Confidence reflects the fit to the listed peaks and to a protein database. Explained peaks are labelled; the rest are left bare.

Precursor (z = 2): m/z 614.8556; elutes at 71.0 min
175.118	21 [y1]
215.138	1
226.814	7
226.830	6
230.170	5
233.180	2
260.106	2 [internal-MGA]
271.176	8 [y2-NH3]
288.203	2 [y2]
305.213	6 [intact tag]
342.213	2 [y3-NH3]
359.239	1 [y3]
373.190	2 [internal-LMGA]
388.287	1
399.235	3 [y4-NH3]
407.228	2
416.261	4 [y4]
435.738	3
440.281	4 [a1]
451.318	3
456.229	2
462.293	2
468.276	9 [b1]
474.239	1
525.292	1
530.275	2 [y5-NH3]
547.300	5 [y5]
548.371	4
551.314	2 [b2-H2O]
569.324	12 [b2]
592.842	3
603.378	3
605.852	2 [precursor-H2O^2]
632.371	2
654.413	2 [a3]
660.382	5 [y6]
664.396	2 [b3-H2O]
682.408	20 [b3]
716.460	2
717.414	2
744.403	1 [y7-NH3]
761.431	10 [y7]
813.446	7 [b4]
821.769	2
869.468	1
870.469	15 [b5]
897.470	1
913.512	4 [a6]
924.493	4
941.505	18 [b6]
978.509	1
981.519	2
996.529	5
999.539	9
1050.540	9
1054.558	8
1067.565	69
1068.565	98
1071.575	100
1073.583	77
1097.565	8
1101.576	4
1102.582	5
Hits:
#1 [TMTpro]-YTLMGALR: 99%
Calculated monoisotopic mass: 1227.6970 Da; Matched intensity: 27%; Bonds covered: 7 of 7; Protein: NADH-quinone oxidoreductase subunit H (nuoH, Q6MGN3)

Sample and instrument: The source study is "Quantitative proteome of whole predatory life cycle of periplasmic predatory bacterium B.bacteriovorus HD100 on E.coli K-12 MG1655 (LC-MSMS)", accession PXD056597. This one is from Bdellovibrio bacteriovorus HD100. Protease for the digest: trypsin. The mass spectrometer used for acquisition was Orbitrap Fusion Lumos.